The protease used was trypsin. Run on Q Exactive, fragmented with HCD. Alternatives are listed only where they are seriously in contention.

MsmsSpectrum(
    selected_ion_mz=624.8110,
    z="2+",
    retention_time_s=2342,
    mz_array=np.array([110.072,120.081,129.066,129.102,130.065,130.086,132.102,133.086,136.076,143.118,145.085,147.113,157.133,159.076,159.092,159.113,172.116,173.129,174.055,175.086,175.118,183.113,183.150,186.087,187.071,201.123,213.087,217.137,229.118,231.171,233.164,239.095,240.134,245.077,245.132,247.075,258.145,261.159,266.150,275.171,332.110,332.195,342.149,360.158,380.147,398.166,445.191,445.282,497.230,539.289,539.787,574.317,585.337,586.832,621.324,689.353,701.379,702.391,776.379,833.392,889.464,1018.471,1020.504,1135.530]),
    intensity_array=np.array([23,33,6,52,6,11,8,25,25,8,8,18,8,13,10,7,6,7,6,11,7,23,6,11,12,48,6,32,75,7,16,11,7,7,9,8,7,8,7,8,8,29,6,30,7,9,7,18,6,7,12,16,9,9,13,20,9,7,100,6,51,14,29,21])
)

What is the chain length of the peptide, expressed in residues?
Peptide length = 11 residues.

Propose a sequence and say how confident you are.
LDMLSDELGQK
ID confidence: very strong, 99%

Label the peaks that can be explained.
{"776.379": "y7", "229.118": "b2", "129.102": "y1-H2O", "889.464": "y8", "201.123": "a2", "217.137": "int ML-CO", "360.158": "b3", "332.195": "y3", "1020.504": "y9", "1135.530": "y10", "689.353": "y6", "147.113": "y1", "445.282": "y4", "574.317": "y5", "186.087": "int GQ", "130.086": "y1-NH3", "245.132": "int ML", "247.075": "int DM", "275.171": "y2", "332.110": "int SDE", "445.191": "int LSDE", "258.145": "y2-NH3", "245.077": "int DE", "342.149": "b3-H2O"}

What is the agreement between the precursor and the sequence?
The m/z should be 624.8107 in theory, so the error is +0.6 ppm.

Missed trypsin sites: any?
None were missed.

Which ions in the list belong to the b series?
b2 and b3.